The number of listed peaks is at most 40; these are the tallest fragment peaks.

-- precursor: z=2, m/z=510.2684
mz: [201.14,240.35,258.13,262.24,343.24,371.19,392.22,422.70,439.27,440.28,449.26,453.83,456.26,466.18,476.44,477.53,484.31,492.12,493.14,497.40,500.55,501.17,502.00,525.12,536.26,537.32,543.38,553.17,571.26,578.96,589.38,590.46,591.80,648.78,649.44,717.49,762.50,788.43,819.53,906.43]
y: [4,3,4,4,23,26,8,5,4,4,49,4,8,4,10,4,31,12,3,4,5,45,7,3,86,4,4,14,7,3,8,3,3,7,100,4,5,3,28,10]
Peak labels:
m/z 201.14: b2+
m/z 258.13: b3+
m/z 343.24: a4+
m/z 371.19: b4+
m/z 392.22: y3+
m/z 449.26: y4+
m/z 453.83: y9++
m/z 456.26: a5+
m/z 484.31: b5+
m/z 501.17: p-H2O++
m/z 536.26: y5+
m/z 537.32: y5+ iso1
m/z 543.38: a6+
m/z 571.26: b6+
m/z 649.44: y6+
m/z 762.50: y7+
m/z 788.43: b8+
m/z 819.53: y8+
m/z 906.43: y9+
Best candidate: ISGILSGC(+57.02)GR - very high
Molecular formula: C41H74N14O14S | Share of listed intensity explained: 80% | Bonds covered: 8 of 9 | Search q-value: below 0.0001 | Neutral mass: 1018.522 Da

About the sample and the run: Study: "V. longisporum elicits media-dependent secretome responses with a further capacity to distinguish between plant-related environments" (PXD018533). The sample material stems from Verticillium longisporum. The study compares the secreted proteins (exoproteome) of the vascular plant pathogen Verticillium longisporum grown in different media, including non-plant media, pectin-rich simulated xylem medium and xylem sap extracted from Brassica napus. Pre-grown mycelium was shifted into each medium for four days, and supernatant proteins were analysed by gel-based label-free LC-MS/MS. The sample: strain: Vl43; material: culture supernatant (exoproteome); medium: simulated xylem medium; time: 4 days in test medium after 4 days pre-culture. Cleavage enzyme: trypsin. Fragmentation by CID; spectra measured on LTQ Orbitrap Velos. Low-resolution MS/MS; allow 0.5 m/z on fragment masses.